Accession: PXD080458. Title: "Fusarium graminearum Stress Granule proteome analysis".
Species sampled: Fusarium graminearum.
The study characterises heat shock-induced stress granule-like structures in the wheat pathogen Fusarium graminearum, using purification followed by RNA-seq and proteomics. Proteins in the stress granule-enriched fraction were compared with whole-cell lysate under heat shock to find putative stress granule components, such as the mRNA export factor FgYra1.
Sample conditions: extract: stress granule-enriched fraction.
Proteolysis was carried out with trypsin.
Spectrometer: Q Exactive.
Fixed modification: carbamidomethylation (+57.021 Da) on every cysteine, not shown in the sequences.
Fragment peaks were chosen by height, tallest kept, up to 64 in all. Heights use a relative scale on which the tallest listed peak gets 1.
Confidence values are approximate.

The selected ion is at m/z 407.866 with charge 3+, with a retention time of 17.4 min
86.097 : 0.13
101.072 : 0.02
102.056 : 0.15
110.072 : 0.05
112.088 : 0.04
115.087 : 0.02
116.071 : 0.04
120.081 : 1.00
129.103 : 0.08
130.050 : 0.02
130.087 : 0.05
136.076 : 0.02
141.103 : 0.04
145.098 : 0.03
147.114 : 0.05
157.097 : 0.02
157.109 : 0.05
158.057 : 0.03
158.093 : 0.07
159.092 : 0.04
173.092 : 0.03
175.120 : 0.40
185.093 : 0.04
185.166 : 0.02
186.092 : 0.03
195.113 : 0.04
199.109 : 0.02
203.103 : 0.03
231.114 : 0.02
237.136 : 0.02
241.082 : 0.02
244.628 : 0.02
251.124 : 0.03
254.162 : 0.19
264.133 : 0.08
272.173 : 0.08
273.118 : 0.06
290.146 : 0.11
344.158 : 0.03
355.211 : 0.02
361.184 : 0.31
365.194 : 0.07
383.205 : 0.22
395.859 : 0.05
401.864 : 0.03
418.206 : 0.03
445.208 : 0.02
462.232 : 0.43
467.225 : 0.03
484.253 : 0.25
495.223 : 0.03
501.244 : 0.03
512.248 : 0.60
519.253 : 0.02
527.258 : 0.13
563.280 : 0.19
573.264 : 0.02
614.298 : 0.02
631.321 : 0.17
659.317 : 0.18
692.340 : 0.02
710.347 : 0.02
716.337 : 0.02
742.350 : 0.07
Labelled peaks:
- imm. F, 120.081
- b4, 512.248
- y4, 462.232
- y1, 175.120
- y3, 361.184
- a4, 484.253
- b3, 383.205
- y5, 563.280
- b2, 254.162
- b5, 659.317
- a5, 631.321
- imm. E, 102.056
- y2, 290.146
- b3-H2O, 365.194
- y1-NH3, 158.093
- b6-H2O, 742.350
- y2-NH3, 273.118
- y1-H2O, 157.109
- imm. R-NH3, 112.088
- internal TT-H2O, 185.093
- internal TA-CO, 145.098
- precursor-H2O^3, 401.864
- internal TT, 203.103
- y3-NH3, 344.158
- b4-NH3, 495.223
- internal TA, 173.092
- y6, 710.347
- a3, 355.211
- y4-NH3, 445.208
- b2-NH3, 237.136
- y6-H2O, 692.340
Peptide candidates: {"RPEEFTTADR": "firm"}
PTMs: none; Formula: C51H80N16O19; Calculated monoisotopic mass: 1220.5786 Da; Intensity explained: 78%; Bond coverage: 8 of 9; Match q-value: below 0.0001; Measured neutral mass: 1220.576 Da; Order not shown by the fragments: R1-P2